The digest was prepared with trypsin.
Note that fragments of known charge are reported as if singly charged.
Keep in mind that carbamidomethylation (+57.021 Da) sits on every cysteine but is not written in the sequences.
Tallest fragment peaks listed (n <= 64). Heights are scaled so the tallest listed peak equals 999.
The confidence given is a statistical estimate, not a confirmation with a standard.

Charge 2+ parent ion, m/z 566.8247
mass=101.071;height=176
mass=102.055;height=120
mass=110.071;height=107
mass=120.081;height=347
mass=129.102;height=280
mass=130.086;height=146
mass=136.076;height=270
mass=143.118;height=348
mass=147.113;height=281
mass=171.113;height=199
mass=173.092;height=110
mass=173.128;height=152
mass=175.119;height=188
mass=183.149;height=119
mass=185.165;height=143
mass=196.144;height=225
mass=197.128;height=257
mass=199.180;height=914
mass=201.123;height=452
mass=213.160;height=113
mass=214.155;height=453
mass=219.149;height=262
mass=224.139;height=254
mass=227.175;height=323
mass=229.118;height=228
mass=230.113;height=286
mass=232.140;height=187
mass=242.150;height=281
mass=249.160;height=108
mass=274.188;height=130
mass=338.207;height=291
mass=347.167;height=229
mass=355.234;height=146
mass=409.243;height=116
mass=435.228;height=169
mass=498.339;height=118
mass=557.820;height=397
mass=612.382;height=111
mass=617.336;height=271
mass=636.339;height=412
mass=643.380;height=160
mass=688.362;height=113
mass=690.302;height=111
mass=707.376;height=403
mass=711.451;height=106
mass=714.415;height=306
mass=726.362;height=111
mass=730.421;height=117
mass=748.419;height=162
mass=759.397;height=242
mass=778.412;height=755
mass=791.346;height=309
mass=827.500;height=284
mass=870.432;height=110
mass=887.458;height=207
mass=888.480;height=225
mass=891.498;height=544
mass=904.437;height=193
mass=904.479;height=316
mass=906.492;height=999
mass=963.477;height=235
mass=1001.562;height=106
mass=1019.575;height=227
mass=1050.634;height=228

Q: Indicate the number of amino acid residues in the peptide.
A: The peptide is 11 residues long.

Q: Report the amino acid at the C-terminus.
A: Residue: lysine (K).

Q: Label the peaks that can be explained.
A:
| m/z | ion |
|---|---|
| 147.113 | y1+ |
| 636.339 | y6+ |
| 707.376 | y7+ |
| 778.412 | y8+ |
| 891.498 | y9+ |
| 242.150 | b2+ |
| 355.234 | b3+ |
| 887.458 | b9+ |
| 129.102 | y1-H2O+ |
| 130.086 | y1-NH3+ |
| 643.380 | y7-CH4SO+ |
| 714.415 | y8-CH4SO+ |
| 827.500 | y9-CH4SO+ |
| 224.139 | b2-H2O+ |
| 338.207 | b3-NH3+ |
| 409.243 | b4-NH3+ |
| 870.432 | b9-NH3+ |
| 101.071 | a1+ |
| 214.155 | a2+ |
| 557.820 | precursor-H2O++ |

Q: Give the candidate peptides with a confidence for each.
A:
1. QLIAAGVM(ox)SVK (prob. 99%)

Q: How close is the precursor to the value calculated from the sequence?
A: A theoretical m/z of 566.8234 puts the error at +2.4 ppm.